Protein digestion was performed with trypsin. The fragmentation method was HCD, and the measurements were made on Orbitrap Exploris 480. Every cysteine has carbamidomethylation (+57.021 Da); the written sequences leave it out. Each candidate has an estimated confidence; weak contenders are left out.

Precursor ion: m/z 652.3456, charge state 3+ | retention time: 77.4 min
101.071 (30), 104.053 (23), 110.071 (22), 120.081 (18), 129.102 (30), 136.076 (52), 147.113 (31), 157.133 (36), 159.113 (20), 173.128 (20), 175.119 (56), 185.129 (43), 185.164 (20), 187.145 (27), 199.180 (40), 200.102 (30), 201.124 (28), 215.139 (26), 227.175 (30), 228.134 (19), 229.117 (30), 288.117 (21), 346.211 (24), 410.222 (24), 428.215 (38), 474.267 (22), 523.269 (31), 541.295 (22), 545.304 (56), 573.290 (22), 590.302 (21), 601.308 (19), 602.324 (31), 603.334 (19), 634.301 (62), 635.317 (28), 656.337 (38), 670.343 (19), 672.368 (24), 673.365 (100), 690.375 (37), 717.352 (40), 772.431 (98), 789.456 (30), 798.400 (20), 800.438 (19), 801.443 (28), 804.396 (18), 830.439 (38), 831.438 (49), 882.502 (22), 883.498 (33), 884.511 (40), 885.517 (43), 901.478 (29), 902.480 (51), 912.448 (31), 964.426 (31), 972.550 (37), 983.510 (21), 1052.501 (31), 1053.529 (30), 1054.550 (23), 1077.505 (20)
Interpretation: IDAQIEGANASLVQAQAQK
Est. probability: 99%
Precursor error: +1.5 ppm
Share of listed intensity explained: 35%
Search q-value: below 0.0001
Precursor neutral mass: 1954.015 Da
Residues the ladder does not order: I1-D2, A3-Q4, G7-A8, A17-Q18
Fragment annotation: 101.071 = imm(Q) | 129.102 = y1-18 | 147.113 = y1 | 201.124 = a2 | 229.117 = b2 | 346.211 = y3 | 428.215 = b4 | 474.267 = y4 | 541.295 = b5 | 545.304 = y5 | 656.337 = y6-17 | 670.343 = b6 | 673.365 = y6 | 772.431 = y7 | 798.400 = b8 | 885.517 = y8 | 912.448 = b9 | 972.550 = y9 | 1052.501 = b11-18
Further peaks fit a co-eluting peptide: EGTLALDGEIAGR [z=2] - 175.119 = y1 | 602.324 = y6 | 717.352 = y7 | 830.439 = y8 | 901.478 = y9